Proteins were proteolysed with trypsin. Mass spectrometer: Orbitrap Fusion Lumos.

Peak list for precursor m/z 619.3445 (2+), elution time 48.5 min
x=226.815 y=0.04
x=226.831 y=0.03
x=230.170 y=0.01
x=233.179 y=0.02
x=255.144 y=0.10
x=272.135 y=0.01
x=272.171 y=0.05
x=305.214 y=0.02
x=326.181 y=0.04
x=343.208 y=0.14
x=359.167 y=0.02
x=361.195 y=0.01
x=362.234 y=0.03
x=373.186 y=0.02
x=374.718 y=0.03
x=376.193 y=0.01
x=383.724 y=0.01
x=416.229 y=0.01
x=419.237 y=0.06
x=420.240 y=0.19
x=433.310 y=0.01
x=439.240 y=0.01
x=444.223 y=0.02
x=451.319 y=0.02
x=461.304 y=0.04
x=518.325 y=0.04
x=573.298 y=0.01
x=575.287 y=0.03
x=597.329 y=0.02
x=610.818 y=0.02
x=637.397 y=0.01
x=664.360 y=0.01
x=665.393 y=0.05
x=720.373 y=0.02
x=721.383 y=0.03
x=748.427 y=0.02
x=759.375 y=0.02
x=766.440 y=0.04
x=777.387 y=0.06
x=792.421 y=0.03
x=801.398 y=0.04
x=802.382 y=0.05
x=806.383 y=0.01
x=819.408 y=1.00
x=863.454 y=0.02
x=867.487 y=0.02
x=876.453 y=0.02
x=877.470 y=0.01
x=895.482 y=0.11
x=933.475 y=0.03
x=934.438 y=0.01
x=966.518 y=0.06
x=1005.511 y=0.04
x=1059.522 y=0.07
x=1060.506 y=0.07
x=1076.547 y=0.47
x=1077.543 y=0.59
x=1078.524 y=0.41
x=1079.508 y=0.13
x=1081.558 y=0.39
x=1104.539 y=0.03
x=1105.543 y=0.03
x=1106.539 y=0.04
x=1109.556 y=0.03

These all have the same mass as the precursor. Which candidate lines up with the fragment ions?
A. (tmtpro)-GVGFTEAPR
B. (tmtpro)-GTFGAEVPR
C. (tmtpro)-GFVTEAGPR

A, that is, (tmtpro)-GVGFTEAPR. Matched b and y ions by option: 13 for A, 4 for B and 4 for C.

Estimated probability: 0.99
Peak labels: 272.171 (y2), 343.208 (y3), 573.298 (y5), 720.373 (y6), 777.387 (y7), 876.453 (y8), 362.234 (b1), 461.304 (b2), 518.325 (b3), 665.393 (b4), 766.440 (b5), 895.482 (b6), 966.518 (b7), 255.144 (y2-NH3), 326.181 (y3-NH3), 759.375 (y7-H2O), 748.427 (b5-H2O), 877.470 (b6-H2O), 433.310 (a2), 637.397 (a4), 867.487 (a6), 305.214 (intact tag)
Probably co-isolated: (tmtpro)-DPFGAASGGR [z=2] - 376.193 (y4), 575.287 (y7), 664.360 (b3), 721.383 (b4), 792.421 (b5), 819.408 (y9), 863.454 (b6)